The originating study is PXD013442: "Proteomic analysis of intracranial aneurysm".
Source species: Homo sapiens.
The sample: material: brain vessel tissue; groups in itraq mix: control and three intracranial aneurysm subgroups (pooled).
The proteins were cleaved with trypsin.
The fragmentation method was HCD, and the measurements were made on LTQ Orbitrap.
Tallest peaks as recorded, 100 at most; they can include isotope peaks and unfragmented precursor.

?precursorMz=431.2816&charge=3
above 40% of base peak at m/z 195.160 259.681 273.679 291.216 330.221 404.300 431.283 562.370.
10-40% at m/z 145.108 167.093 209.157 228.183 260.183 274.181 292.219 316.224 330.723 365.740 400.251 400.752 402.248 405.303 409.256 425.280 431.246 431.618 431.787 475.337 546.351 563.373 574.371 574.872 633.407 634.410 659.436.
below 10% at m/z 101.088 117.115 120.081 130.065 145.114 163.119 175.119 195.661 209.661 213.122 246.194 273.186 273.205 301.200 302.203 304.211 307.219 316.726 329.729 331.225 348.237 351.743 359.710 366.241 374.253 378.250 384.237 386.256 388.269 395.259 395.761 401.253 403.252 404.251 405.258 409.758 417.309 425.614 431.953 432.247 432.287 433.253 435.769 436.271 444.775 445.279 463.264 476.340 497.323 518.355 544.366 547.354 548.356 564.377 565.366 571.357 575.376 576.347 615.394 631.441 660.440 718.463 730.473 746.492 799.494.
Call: [iTRAQ4plex]-K[iTRAQ4plex]ELASALK[iTRAQ4plex], probability 99%
Mods: an iTRAQ 4-plex tag on the N-terminus, an iTRAQ 4-plex tag on K1 and an iTRAQ 4-plex tag on K8; Elemental formula: C50[13C]9H106N13[15N]3O15; Matched intensity: 66%; Neutral mass: 1290.823 Da; Residues whose order the peaks leave open: none
Peaks accounted for: 117.115 [tag reporter], 145.108 [whole tag], 209.157 [b1^2], 209.661 [b1^2 iso1], 273.205 [y1-H2O], 273.679 [b2^2], 274.181 [b2^2 iso1], 291.216 [y1], 292.219 [y1 iso1], 330.221 [b3^2], 330.723 [b3^2 iso1], 331.225 [b3^2 iso2], 365.740 [b4^2], 366.241 [b4^2 iso1], 400.251 [b5-H2O^2], 400.752 [b5-H2O^2 iso1], 401.253 [b5-H2O^2 iso2], 404.300 [y2], 405.303 [y2 iso1], 409.256 [b5^2], 409.758 [b5^2 iso1], 417.309 [b1], 425.280 [precursor-H2O^3], 425.614 [precursor-H2O^3 iso1], 431.283 [precursor^3], 431.618 [precursor^3 iso1], 431.953 [precursor^3 iso2], 432.287 [precursor^3 iso3], 435.769 [b6-H2O^2], 436.271 [b6-H2O^2 iso1], 444.775 [b6^2], 445.279 [b6^2 iso1], 475.337 [y3], 476.340 [y3 iso1], 518.355 [a2], 546.351 [b2], 547.354 [b2 iso1], 562.370 [y4], 563.373 [y4 iso1], 564.377 [y4 iso2], 615.394 [y5-H2O], 631.441 [a3], 633.407 [y5], 634.410 [y5 iso1], 659.436 [b3], 660.440 [b3 iso1], 730.473 [b4], 746.492 [y6], 799.494 [b5-H2O]